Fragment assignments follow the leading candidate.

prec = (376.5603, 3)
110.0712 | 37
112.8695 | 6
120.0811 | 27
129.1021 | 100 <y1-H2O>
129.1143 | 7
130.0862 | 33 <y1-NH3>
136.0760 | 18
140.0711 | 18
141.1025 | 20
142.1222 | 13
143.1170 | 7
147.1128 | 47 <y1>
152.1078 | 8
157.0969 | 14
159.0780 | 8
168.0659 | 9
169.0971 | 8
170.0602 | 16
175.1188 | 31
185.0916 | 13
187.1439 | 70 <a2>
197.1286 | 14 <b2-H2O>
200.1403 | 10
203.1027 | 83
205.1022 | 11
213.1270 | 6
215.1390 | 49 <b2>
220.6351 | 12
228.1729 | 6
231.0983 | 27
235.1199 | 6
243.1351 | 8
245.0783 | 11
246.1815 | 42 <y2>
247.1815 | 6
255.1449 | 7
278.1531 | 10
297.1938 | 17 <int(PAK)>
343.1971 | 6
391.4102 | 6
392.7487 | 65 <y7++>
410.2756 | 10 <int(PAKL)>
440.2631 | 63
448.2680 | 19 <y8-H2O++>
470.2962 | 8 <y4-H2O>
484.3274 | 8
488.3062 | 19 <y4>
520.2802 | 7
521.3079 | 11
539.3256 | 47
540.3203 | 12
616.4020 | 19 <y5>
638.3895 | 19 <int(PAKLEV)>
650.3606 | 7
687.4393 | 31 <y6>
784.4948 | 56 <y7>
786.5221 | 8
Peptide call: LTEPAKLEVK
Estimated probability: 99%
Alternatives: none in contention
Elemental formula: C51H90N12O16; Calculated mass: 1126.6598 Da; Error: -0.6 ppm; Share of listed intensity explained: 49%; Bonds covered: 7 of 9; Taxon: Homo sapiens; Measured neutral mass: 1126.659 Da; Residues whose order the peaks leave open: L1-T2, L7-E8

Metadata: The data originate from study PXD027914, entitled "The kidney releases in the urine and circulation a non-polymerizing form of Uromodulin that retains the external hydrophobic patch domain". The sample analysed here came from Homo sapiens. Conditions of this sample: material: urine; method: Orbitrap Exploris 480, FAIMS 3 compensation voltages, 180 min gradient. Enzyme used for proteolysis: trypsin. Fragmented by HCD.